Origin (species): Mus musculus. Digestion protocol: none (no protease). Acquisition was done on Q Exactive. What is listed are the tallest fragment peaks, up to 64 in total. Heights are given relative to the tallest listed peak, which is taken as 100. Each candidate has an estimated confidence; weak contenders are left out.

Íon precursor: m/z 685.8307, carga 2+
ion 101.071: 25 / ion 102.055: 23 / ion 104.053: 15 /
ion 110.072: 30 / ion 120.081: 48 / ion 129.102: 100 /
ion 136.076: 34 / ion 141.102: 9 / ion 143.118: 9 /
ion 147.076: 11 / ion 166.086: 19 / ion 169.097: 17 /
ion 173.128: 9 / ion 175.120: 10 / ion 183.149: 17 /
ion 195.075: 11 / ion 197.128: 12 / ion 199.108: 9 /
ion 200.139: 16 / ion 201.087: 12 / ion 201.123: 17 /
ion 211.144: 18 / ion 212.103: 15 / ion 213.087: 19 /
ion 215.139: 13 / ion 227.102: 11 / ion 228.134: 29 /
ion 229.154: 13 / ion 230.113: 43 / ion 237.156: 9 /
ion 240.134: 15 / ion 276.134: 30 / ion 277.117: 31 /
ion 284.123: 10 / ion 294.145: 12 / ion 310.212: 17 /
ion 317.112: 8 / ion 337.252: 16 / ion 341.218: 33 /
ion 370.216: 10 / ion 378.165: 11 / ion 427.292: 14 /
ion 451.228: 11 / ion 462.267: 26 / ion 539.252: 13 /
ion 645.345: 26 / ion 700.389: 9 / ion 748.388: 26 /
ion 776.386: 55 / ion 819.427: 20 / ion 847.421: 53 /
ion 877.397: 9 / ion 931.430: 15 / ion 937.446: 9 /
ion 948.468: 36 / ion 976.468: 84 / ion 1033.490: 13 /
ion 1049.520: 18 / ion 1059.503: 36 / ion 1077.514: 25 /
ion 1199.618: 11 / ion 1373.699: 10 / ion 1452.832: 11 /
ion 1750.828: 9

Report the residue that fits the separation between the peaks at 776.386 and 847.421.
It works out to 71.035, which fits alanine (A) (residue mass 71.037).

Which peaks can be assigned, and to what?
[(101.071, "Imm-Q"), (102.055, "Imm-E"), (104.053, "Imm-M"), (120.081, "Imm-F"), (166.086, "y(1)"), (276.134, "y(2)-H2O"), (277.117, "y(2)-NH3"), (294.145, "y(2)"), (370.216, "b(3)"), (378.165, "y(3)-NH3"), (645.345, "b(5)"), (748.388, "a(6)"), (776.386, "b(6)"), (819.427, "a(7)"), (847.421, "b(7)"), (948.468, "a(8)"), (976.468, "b(8)"), (1049.520, "a(9)"), (1059.503, "b(9)-H2O"), (1077.514, "b(9)")]

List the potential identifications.
VNRQFMAETQF (prob. 99%)

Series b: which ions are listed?
b3, b5, b6, b7, b8 and b9.

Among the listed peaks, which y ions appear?
y1 and y2.

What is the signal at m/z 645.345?
Peak m/z 645.345 -> b(5): the first 5 residues (VNRQF), charge 1+.

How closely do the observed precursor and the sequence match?
Theoretical m/z 685.8297; mass error +1.4 ppm.